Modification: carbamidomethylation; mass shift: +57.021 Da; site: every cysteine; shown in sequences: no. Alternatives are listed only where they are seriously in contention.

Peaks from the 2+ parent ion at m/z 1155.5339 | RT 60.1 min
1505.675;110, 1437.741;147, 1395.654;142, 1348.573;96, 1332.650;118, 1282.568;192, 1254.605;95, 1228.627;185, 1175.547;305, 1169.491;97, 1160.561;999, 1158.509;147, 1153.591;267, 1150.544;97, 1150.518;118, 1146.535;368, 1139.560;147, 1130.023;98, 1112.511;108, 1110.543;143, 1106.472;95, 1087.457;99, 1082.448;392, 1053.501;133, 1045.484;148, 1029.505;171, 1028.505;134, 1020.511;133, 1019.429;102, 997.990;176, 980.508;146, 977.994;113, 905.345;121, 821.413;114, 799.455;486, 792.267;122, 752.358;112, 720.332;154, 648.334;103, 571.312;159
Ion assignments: y7+ at 752.358, y9+ +IY at 1028.505, y11+ +SI at 1228.627, y19++ at 1045.484, b10+ at 1082.448, b11+ +S at 1169.491, b12+ +I at 1282.568, b13+ +I at 1395.654, p-H2O++ at 1146.535, y9+ M+1 at 1029.505
Candidate sequences: {"GYITSDCDAVSIIYDAQGYAK": "good, 90%"}
Mods: only the fixed ones
Precursor error: +0.5 ppm
Intensity explained: 27%
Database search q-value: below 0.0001
Residues the ladder does not order: G1-Y2, I3-V10, D15-K21

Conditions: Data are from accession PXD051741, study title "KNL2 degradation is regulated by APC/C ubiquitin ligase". Derived from Arabidopsis thaliana. The sample: extract: IgG bead affinity purification, in-gel tryptic digest. Cleaved with trypsin. The mass spectrometer was maXis.